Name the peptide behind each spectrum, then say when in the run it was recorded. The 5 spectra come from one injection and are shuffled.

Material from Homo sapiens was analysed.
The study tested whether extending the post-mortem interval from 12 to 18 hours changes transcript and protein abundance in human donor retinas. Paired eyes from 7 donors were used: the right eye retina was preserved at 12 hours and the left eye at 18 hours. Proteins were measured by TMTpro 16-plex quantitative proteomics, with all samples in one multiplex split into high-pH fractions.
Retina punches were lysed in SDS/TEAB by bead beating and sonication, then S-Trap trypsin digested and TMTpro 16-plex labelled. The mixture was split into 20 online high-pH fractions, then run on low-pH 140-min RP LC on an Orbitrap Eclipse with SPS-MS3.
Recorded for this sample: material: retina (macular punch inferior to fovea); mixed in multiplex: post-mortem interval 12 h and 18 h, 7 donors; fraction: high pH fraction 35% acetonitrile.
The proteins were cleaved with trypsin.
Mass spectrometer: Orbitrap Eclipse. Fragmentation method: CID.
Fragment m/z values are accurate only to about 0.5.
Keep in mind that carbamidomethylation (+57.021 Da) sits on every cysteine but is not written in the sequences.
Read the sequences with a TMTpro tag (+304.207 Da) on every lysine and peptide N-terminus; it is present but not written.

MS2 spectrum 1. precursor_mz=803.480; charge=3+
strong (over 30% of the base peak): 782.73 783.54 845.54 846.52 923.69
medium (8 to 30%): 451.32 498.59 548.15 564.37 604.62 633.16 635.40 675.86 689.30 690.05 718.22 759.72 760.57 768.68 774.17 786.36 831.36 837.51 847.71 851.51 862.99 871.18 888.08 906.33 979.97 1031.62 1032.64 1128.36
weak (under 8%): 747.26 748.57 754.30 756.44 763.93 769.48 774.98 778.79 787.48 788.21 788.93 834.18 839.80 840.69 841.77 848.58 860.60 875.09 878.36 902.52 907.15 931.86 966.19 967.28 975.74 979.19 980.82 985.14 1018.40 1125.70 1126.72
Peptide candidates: {"QVYYHVLGLGEPLALK": "secure"}
Fragment matches:
| m/z | ion |
|---|---|
| 451.32 | y1 |
| 564.37 | y2 |
| 635.40 | y3 |
| 748.57 | y4 |
| 845.54 | y5 |
| 1031.62 | y7 |
| 498.59 | b5(2+) |
| 604.62 | b7(2+) |
| 633.16 | b8(2+) |
| 689.30 | b9(2+) |
| 718.22 | b10(2+) |
| 782.73 | b11(2+) |
| 831.36 | b12(2+) |
Retention time: 82.4 min

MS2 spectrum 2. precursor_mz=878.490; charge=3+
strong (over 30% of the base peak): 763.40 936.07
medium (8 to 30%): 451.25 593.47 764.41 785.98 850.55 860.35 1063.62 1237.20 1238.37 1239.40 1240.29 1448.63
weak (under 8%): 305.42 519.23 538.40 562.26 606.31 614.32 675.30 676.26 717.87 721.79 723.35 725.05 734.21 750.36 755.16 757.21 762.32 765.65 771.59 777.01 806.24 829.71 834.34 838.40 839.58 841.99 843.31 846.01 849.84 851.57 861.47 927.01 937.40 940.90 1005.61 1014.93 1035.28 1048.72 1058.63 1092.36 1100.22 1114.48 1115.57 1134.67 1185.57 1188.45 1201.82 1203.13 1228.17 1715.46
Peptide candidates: {"TLSFKPCGAQGDPQSK": "secure"}
Fragment matches:
| m/z | ion |
|---|---|
| 451.25 | y1 |
| 538.40 | y2 |
| 763.40 | y4 |
| 1063.62 | y7 |
| 1134.67 | y8 |
| 676.26 | y10(2+) |
| 1448.63 | y11 |
| 725.05 | y11(2+) |
| 940.90 | y12(2+) |
| 1114.48 | y15(2+) |
| 519.23 | b2 |
| 606.31 | b3 |
| 1185.57 | b5 |
| 593.47 | b5(2+) |
| 750.36 | b8(2+) |
| 785.98 | b9(2+) |
| 849.84 | b10(2+) |
| 936.07 | b12(2+) |
| 1048.72 | b14(2+) |
| 860.35 | y5-H2O |
| 1005.61 | y13-H2O(2+) |
| 777.01 | b9-H2O(2+) |
| 927.01 | b12-H2O(2+) |
| 764.41 | y4+i |
Retention time: 52.6 min

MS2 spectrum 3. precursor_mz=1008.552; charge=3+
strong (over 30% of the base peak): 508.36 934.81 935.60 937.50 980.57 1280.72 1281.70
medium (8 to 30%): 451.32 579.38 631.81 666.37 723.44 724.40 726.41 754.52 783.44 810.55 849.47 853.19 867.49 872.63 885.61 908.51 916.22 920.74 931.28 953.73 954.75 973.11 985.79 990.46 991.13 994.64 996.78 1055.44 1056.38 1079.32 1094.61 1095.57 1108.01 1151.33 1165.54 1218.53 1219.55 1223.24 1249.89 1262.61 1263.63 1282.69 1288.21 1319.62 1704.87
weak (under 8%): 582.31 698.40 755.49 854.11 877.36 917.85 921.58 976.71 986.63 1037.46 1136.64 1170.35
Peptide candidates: {"LTQNFSVSVPTLIYTGMGSGSAGK": "secure"}
Fragment matches:
| m/z | ion |
|---|---|
| 451.32 | y1 |
| 508.36 | y2 |
| 579.38 | y3 |
| 666.37 | y4 |
| 723.44 | y5 |
| 810.55 | y6 |
| 867.49 | y7 |
| 1055.44 | y9 |
| 1319.62 | y11 |
| 872.63 | y15(2+) |
| 908.51 | b5 |
| 1094.61 | b7 |
| 1280.72 | b9 |
| 1704.87 | b13 |
| 853.19 | b13(2+) |
| 934.81 | b14(2+) |
| 1079.32 | b17(2+) |
| 1108.01 | b18(2+) |
| 1151.33 | b19(2+) |
| 1223.24 | b21(2+) |
| 849.47 | y7-H2O |
| 980.57 | y8-H2O |
| 1037.46 | y9-H2O |
| 1262.61 | b9-H2O |
| 1249.89 | b22-H2O(2+) |
| 724.40 | y5+i |
| 1056.38 | y9+i |
| 1095.57 | b7+i |
| 1263.63 | b9-H2O+i |
| 1281.70 | b9+i |
Retention time: 93.0 min

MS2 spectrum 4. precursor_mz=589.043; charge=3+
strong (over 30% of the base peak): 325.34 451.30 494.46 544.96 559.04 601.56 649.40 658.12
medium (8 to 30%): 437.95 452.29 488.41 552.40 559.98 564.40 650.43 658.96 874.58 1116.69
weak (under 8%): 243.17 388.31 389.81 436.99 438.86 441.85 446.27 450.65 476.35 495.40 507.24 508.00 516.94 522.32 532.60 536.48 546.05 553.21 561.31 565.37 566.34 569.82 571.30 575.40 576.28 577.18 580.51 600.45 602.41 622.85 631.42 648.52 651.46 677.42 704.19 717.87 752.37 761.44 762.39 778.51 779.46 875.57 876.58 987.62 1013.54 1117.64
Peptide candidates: {"FPVLILEPTK": "secure"}
Fragment matches:
| m/z | ion |
|---|---|
| 451.30 | y1 |
| 552.40 | y2 |
| 649.40 | y3 |
| 325.34 | y3(2+) |
| 778.51 | y4 |
| 446.27 | y5(2+) |
| 874.58 | b5 |
| 437.95 | b5(2+) |
| 987.62 | b6 |
| 494.46 | b6(2+) |
| 1116.69 | b7 |
| 559.04 | b7(2+) |
| 658.12 | b9(2+) |
| 553.21 | y2+i |
| 650.43 | y3+i |
| 779.46 | y4+i |
| 875.57 | b5+i |
Retention time: 89.3 min

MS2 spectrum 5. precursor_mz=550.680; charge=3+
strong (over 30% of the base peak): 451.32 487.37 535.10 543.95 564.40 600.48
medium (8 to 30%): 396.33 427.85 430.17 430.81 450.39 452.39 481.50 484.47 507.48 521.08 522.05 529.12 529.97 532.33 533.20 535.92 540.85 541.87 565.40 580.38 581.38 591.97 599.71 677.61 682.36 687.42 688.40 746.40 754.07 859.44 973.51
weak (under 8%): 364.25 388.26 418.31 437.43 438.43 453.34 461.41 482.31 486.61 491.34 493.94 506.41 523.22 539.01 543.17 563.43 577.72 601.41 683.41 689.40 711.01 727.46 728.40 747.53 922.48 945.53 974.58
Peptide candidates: {"TPWGINIIK": "secure"}
Fragment matches:
| m/z | ion |
|---|---|
| 451.32 | y1 |
| 564.40 | y2 |
| 677.61 | y3 |
| 396.33 | y4(2+) |
| 481.50 | y6(2+) |
| 746.40 | b4 |
| 859.44 | b5 |
| 430.17 | b5(2+) |
| 973.51 | b6 |
| 487.37 | b6(2+) |
| 543.95 | b7(2+) |
| 600.48 | b8(2+) |
| 728.40 | b4-H2O |
| 535.10 | b7-H2O(2+) |
| 452.39 | y1+i |
| 565.40 | y2+i |
| 974.58 | b6+i |
Retention time: 78.3 min